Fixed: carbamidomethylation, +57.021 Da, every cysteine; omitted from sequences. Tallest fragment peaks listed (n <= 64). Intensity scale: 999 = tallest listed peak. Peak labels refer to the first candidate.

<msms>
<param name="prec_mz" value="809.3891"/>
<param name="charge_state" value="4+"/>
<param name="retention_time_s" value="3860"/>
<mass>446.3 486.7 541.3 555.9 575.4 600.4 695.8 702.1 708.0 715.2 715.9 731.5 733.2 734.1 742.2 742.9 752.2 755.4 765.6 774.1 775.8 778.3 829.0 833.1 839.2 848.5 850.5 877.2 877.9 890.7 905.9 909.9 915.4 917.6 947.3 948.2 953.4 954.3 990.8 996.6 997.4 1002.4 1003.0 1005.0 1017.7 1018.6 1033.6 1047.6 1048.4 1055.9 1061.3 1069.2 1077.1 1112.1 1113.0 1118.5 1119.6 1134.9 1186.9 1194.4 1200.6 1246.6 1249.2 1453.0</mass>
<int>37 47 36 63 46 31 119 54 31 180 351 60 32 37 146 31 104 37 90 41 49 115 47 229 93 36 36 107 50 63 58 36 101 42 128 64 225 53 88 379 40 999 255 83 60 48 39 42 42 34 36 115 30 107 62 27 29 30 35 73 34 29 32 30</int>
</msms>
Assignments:
446.3 y4
575.4 y5
715.9 y13++
731.5 y7
833.1 y15++
839.2 y22+++
848.5 b7
877.2 y23+++
890.7 y16++
915.4 y24+++
947.3 y17++
953.4 y25+++
1002.4 y26+++
1005.0 y18++
1112.1 y20++
Potential peptides:
#1 TQFNNNEYSQDLDAYNTKDKIGVELTGR with an M+1 precursor (prob. 0.85)
Backbone bonds with an ion: 15 of 27

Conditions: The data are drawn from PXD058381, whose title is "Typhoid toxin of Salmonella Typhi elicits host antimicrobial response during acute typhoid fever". Species of origin: Homo sapiens. Conditions of this sample: material: blood plasma, immunodepleted of 14 abundant proteins. The proteins underwent trypsin digestion. Mass spectrometer LTQ Orbitrap Elite, fragmentation CID. Fragment masses are of low resolution, good to about 0.5 m/z.